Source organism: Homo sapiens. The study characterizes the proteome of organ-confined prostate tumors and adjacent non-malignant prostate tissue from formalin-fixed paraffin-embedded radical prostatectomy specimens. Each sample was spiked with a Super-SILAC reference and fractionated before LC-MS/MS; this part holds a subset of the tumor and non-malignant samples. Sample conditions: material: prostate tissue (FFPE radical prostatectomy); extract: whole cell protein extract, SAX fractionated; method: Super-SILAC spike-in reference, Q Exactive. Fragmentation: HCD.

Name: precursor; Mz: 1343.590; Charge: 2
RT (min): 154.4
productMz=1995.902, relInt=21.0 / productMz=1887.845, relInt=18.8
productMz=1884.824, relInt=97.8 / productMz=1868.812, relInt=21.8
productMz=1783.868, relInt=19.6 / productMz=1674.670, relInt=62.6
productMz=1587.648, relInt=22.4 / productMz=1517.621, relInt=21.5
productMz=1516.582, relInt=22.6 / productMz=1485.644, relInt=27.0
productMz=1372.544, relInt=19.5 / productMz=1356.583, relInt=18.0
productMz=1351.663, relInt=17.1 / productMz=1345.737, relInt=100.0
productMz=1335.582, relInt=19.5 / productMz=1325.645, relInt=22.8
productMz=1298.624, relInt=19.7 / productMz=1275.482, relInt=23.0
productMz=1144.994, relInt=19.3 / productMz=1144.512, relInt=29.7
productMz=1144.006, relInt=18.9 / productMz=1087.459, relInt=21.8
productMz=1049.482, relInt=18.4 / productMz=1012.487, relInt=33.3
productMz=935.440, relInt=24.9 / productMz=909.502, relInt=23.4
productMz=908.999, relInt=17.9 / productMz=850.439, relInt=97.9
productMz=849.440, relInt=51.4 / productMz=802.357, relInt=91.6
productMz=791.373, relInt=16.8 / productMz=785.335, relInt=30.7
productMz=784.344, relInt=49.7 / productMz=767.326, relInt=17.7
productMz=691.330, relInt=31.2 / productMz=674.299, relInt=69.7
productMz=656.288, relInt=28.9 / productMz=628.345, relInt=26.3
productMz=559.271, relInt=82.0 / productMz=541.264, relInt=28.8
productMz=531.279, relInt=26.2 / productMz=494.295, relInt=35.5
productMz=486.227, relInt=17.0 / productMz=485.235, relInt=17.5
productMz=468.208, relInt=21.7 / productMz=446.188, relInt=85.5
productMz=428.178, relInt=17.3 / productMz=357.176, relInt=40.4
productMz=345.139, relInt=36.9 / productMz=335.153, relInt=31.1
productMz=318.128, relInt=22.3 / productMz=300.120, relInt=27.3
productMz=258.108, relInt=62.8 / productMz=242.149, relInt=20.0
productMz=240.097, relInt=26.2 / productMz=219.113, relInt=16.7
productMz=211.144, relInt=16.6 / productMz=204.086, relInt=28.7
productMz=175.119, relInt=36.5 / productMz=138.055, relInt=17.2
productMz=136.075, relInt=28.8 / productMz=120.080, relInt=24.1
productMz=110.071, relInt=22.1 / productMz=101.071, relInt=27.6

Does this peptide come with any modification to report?
Yes. On the peptide: carbamidomethylation on C12 and carbamidomethylation on C13.

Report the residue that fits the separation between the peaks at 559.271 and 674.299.
A difference of 115.028 is observed; it matches aspartate (D), residue mass 115.027.

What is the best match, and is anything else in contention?
TSEQLDQPISAC(+57.02)C(+57.02)FNHNGNIFAY (confident, 99%)

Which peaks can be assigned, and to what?
935.440 [y8]; 1049.482 [y9]; 1356.583 [y11]; 1516.582 [y12]; 1587.648 [y13]; 1674.670 [y14]; 1884.824 [y16]; 318.128 [b3]; 446.188 [b4]; 559.271 [b5]; 674.299 [b6]; 802.357 [b7]; 1012.487 [b9]; 1087.459 [b19(2+)]; 1144.006 [b20(2+)]; 300.120 [b3-H2O]; 428.178 [b4-H2O]; 541.264 [b5-H2O]; 656.288 [b6-H2O]; 784.344 [b7-H2O]; 785.335 [b7-NH3]; 531.279 [a5]; 211.144 [int(PI)]; 219.113 [int(FA)]; 240.097 [int(EQ-H2O)]; 242.149 [int(QL)]; 258.108 [int(EQ)]; 345.139 [int(SEQ)]; 357.176 [int(QLD)]; 485.235 [int(QLDQ)]; 101.071 [immonium Q]; 110.071 [immonium H]; 120.080 [immonium F]; 136.075 [immonium Y]; 1144.512 [b20(2+) iso1]

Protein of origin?
mRNA export factor RAE1 (RAE1, P78406), residues 310 to 332.

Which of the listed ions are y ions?
y8, y9, y11, y12, y13, y14 and y16.

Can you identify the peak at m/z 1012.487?
The peak at m/z 1012.487 is b9: the first 9 residues (TSEQLDQPI), charge 1+.